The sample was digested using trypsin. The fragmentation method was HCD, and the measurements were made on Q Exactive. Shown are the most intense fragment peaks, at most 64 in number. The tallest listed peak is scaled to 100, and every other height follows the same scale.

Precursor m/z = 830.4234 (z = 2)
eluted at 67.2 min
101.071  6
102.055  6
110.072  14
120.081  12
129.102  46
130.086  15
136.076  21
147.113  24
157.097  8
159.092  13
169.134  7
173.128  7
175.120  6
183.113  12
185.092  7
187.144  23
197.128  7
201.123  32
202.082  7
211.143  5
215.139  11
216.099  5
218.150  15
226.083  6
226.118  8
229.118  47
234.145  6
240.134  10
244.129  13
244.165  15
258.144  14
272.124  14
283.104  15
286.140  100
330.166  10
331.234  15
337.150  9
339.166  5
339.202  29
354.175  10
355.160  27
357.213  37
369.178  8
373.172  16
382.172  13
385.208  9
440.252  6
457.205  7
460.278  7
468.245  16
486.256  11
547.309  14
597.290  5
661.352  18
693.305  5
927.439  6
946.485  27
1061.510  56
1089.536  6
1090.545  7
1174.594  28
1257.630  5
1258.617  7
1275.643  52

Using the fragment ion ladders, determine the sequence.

From precursor m/z 830.4234 and charge 2+, the neutral mass comes to 1658.832 Da.

y series (read from the C-terminus; start 19.018, water plus a proton):
y1 147.113: +128.095 = K
y2 218.150: +71.037 = A
y3 331.234: +113.084 = L/I
y4 460.278: +129.044 = E
y5 547.309: +87.031 = S
y6 661.352: +114.043 = N
y 946.485: +285.133 = a mass that would fit E + R, or V + W
y 1061.510: +115.025 = D
y 1174.594: +113.084 = L/I
y 1275.643: +101.049 = T
What remains between the final y ion and the whole peptide (MH+)? 384.20 = a stretch that the mass alone does not identify

b series, read from the N-terminus, beginning at a proton (1.007):
b2 229.118: +228.111 = a mass that would fit D + L/I, or E + V, or M + P
b3 286.140: +57.022 = G
b4 385.208: +99.068 = V
b5 486.256: +101.048 = T

Together the steps give (228.111 Da)GVTLD(285.133 Da)NSELAK, with each open stretch written as its mass. Mass does not tell L from I, so L stands for either.

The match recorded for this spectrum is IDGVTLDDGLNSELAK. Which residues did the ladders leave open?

ID accounts for the 228.111 gap (calc. 228.111).
DGL accounts for the 285.133 gap (calc. 285.132).
Total: 1658.836 Da calculated, 1658.832 Da from the precursor.

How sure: very strong
Matched peaks: Imm-E 102.055; y1-H2O 129.102; y1-NH3 130.086; y1 147.113; internal GV 157.097; internal TL-CO 187.144; internal TL-H2O 197.128; a2 201.123; internal NS 202.082; internal TL 215.139; y2 218.150; b2 229.118; a3 258.144; internal DGV 272.124; b3 286.140; internal TLD 330.166; y3 331.234; a4 357.213; internal DGVT 373.172; b4 385.208; y4 460.278; b5-H2O 468.245; b5 486.256; y5 547.309; y6 661.352; y9 946.485; y10 1061.510; y11 1174.594; y12-H2O 1257.630; y12-NH3 1258.617; y12 1275.643